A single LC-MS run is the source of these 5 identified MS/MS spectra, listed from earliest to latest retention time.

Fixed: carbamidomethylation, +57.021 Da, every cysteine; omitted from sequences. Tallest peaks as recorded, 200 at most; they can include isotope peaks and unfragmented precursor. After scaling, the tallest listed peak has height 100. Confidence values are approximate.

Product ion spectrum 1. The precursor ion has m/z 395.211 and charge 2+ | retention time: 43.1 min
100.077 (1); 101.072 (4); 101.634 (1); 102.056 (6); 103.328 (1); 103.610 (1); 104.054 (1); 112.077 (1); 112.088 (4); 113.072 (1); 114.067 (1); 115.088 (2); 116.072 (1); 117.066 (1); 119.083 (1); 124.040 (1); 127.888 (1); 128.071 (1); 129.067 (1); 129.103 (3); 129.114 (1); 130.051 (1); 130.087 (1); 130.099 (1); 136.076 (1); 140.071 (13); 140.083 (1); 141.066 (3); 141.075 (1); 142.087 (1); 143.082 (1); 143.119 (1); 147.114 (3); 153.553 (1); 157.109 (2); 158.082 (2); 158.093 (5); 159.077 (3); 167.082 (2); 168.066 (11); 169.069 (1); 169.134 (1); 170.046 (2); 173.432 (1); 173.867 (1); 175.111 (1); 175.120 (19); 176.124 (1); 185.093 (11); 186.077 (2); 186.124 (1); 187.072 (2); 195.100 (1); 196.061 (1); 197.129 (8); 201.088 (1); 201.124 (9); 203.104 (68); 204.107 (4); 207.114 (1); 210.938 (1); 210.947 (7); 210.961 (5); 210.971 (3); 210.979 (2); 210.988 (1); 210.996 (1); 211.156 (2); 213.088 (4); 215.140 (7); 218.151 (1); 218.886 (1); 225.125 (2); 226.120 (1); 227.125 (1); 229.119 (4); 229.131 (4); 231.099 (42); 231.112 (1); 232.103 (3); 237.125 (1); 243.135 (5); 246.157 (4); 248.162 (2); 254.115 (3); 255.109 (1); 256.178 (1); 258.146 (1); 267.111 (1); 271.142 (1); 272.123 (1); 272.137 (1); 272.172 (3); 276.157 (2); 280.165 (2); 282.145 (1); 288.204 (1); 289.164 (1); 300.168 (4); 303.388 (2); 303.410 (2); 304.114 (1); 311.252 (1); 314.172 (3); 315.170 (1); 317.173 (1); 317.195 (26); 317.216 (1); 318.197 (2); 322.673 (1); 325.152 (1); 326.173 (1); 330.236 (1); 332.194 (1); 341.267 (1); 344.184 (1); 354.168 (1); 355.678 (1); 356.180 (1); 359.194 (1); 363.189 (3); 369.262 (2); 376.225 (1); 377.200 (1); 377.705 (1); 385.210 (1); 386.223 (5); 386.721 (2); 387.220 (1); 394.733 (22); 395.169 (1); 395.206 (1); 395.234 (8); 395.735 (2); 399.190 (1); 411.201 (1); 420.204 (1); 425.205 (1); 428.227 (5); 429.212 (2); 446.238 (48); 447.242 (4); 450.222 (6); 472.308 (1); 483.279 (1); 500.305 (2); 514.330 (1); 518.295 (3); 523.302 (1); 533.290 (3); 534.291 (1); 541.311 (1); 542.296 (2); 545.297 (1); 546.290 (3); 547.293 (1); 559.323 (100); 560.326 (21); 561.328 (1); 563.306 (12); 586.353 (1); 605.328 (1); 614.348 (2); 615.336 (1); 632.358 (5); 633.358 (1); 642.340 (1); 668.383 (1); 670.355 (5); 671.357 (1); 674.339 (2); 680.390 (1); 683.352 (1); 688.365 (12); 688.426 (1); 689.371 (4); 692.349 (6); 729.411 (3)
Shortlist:
* TEIEAAR (0.99)
Calculated monoisotopic mass: 788.4028 Da | Explained intensity: 61% | Peptide ends: one end was not made by the enzyme
Fragment assignments: Imm-E = 102.06 | Imm-R-NH3 = 112.09 | internal AA-CO = 115.09 | Imm-R = 129.11 | internal AA = 143.08 | y1-H2O = 157.11 | y1-NH3 = 158.09 | y1 = 175.12 | y1+i = 176.12 | internal EA = 201.09 | a2 = 203.10 | a2+i = 204.11 | b2-H2O = 213.09 | internal EI-CO = 215.14 | internal EI-H2O = 225.13 | y2-NH3 = 229.13 | b2 = 231.10 | b2+i = 232.10 | internal EI = 243.14 | y2 = 246.16 | internal EAA-H2O = 254.12 | internal EAA = 272.12 | y5(2+) = 280.17 | y3-NH3 = 300.17 | internal IEA = 314.17 | y3 = 317.20 | y3+i = 318.20 | b3-H2O = 326.17 | b3 = 344.18 | internal IEAA = 385.21 | y4-H2O = 428.23 | y4-NH3 = 429.21 | y4 = 446.24 | y4+i = 447.24 | y5-H2O = 541.31 | y5-NH3 = 542.30 | y5 = 559.32 | y5+i = 560.33 | y5+2i = 561.33 | y6-H2O = 670.36 | y6-H2O+i = 671.36 | y6 = 688.37 | y6+i = 689.37

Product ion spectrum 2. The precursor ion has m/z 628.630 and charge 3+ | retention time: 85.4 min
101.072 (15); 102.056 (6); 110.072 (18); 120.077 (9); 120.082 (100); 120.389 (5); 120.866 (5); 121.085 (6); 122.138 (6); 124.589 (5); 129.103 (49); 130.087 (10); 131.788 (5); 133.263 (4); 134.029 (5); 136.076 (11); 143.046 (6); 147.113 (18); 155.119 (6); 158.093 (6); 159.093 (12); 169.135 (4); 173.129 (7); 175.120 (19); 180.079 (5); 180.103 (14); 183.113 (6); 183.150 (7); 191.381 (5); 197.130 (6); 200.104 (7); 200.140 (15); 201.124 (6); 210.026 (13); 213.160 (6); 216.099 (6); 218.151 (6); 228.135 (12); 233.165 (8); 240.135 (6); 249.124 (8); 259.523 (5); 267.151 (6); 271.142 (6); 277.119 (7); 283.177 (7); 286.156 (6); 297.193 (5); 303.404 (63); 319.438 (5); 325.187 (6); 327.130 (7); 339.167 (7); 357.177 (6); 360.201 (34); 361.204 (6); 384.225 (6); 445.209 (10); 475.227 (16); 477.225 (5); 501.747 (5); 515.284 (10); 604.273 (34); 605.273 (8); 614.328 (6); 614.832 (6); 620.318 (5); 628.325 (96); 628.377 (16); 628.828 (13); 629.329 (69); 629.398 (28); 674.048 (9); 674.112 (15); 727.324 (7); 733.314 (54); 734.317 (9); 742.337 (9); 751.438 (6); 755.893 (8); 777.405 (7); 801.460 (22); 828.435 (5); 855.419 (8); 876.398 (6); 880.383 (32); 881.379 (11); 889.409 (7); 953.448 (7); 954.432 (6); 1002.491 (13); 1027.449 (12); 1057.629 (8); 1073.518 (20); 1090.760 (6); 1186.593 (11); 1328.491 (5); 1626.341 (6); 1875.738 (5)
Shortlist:
* LPGKTNEDFFEEDGQR selected as M+2 (0.90)
Calculated monoisotopic mass: 1880.8541 Da | Explained intensity: 32%
Fragment assignments: Imm-Q = 101.07 | Imm-E = 102.06 | Imm-F = 120.08 | Imm-F+i = 121.09 | y1-NH3 = 158.09 | y1 = 175.12 | a2 = 183.15 | internal PGK = 283.18 | y3 = 360.20 | y3+i = 361.20 | internal PGKT = 384.23 | y4 = 475.23 | b9(2+) = 501.75 | y5 = 604.27 | y5+i = 605.27 | y6 = 733.31 | y6+i = 734.32 | b8 = 855.42 | y7 = 880.38 | y7+i = 881.38 | b9 = 1002.49 | y8 = 1027.45

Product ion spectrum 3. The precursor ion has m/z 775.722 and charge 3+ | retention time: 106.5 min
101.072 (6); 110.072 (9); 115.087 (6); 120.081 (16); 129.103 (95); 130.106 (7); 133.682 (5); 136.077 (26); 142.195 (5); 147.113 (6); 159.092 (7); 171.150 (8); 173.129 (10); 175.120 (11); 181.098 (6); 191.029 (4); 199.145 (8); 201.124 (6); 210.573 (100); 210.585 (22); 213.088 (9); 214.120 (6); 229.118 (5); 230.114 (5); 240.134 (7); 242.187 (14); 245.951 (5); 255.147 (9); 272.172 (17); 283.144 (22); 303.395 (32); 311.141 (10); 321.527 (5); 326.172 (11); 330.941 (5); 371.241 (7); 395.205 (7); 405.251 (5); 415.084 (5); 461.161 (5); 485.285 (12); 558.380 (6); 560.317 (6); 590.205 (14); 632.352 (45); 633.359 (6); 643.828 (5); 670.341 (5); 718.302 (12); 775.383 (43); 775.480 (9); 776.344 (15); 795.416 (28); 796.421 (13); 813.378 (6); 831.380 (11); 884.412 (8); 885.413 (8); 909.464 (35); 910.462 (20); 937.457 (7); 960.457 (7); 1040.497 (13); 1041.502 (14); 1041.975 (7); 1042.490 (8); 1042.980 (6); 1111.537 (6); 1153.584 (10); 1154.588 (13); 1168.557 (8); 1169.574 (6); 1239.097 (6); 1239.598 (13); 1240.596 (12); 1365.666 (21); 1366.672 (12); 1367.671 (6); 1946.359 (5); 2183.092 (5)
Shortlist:
* IKYCHEKPDLMNYFNVPR selected as M+1 (0.99)
Calculated monoisotopic mass: 2323.1242 Da | Explained intensity: 47%
Fragment assignments: Imm-H = 110.07 | Imm-F = 120.08 | Imm-Y = 136.08 | y1 = 175.12 | b2 = 242.19 | y2-NH3 = 255.15 | y2 = 272.17 | b4(2+) = 283.14 | internal PDL = 326.17 | y3 = 371.24 | internal HEK = 395.21 | b3 = 405.25 | internal YCH = 461.16 | y4 = 485.29 | internal YCHE = 590.21 | y5 = 632.35 | y5+i = 633.36 | prec(3+) = 775.38 | y6 = 795.42 | y6+i = 796.42 | b6-H2O = 813.38 | b6 = 831.38 | y7 = 909.46 | y7+i = 910.46 | y15(2+) = 960.46 | y8 = 1040.50 | y8+i = 1041.50 | y16(2+) = 1041.98 | y9 = 1153.58 | y9+i = 1154.59 | y11 = 1365.67 | y11+i = 1366.67 | y11+2i = 1367.67

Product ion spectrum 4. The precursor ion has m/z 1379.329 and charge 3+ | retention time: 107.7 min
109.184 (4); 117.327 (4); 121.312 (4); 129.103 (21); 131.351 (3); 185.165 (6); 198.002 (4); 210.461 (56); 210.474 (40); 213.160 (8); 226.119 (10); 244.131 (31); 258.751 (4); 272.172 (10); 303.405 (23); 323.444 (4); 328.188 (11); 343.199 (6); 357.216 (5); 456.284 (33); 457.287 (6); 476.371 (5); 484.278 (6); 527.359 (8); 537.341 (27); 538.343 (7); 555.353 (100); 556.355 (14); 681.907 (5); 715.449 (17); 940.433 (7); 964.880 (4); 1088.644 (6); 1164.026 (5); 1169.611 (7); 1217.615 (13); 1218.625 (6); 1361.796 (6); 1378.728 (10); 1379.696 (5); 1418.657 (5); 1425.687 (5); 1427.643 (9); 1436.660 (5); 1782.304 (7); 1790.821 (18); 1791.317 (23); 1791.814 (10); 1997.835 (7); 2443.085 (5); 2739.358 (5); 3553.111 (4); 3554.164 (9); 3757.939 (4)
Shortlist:
* VLDKVPSSVEDLPDWQYDGSSTYQAHGENSDTTLKPR selected as M+1 (0.90)
Calculated monoisotopic mass: 4133.9454 Da | Explained intensity: 57%
Fragment assignments: a2 = 185.17 | b2 = 213.16 | internal DK = 244.13 | y2 = 272.17 | b3 = 328.19 | internal DKV = 343.20 | internal LDK = 357.22 | b4 = 456.28 | b4+i = 457.29 | a5 = 527.36 | b5-H2O = 537.34 | b5-H2O+i = 538.34 | b5 = 555.35 | b5+i = 556.36 | y6 = 715.45 | y21(2+) = 1164.03 | b11 = 1169.61 | y11 = 1217.62 | y11+i = 1218.63 | y32-NH3(2+) = 1782.30 | y32(2+) = 1790.82 | y32(2+)+i = 1791.32 | y32(2+)+2i = 1791.81

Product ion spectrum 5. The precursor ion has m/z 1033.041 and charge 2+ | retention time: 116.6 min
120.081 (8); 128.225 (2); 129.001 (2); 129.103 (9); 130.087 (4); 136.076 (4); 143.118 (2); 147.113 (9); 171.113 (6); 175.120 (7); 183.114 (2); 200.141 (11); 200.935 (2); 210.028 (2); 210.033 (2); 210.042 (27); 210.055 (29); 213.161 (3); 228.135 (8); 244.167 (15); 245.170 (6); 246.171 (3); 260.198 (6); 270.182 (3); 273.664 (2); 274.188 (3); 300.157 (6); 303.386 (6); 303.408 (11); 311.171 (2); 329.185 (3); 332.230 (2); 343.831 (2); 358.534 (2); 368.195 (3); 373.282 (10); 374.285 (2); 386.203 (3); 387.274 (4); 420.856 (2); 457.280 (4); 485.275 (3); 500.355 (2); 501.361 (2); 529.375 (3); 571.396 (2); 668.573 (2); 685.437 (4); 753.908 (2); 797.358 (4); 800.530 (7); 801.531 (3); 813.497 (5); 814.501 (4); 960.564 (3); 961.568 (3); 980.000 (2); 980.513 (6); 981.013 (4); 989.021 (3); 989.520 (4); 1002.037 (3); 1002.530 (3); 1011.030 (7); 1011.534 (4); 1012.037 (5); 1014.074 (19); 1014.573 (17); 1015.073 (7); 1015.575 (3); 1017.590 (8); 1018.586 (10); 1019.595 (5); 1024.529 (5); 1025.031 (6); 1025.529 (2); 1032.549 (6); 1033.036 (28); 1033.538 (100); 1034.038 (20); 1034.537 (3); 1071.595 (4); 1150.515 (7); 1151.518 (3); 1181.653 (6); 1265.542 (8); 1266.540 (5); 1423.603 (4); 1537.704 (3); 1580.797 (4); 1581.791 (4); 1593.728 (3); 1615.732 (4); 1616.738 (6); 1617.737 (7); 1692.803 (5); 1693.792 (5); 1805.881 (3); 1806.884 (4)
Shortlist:
* NITGVSNNGGVDDTGLGVLIK, carrying a sodium ion in place of a proton (+21.982 Da) at an undetermined site (0.90)
Fragment assignments: y1-H2O = 129.10 | y1-NH3 = 130.09 | y1 = 147.11 | a2 = 200.14 | b2 = 228.14 | y2 = 260.20 | internal LGV = 270.18 | b3-H2O = 311.17 | b3 = 329.19 | b4-H2O = 368.20 | y3 = 373.28 | y3+i = 374.29 | b4 = 386.20 | a5 = 457.28 | b5 = 485.28 | y5 = 529.38 | y8 = 800.53 | y8+i = 801.53 | prec-NH3(2+) = 1024.53 | prec-NH3(2+)+i = 1025.03 | prec-NH3(2+)+2i = 1025.53 | prec(2+) = 1033.04 | b12 = 1150.52 | b12+i = 1151.52 | b13 = 1265.54 | b13+i = 1266.54 | b15 = 1423.60 | y16 = 1580.80 | y16+i = 1581.79 | b17 = 1593.73 | b18 = 1692.80 | b18+i = 1693.79 | b19 = 1805.88 | b19+i = 1806.88

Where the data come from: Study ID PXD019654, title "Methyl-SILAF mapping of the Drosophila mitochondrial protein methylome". The sample comes from Drosophila melanogaster. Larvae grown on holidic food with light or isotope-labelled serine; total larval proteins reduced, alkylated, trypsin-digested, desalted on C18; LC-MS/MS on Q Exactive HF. Digestion enzyme: trypsin. These are HCD spectra.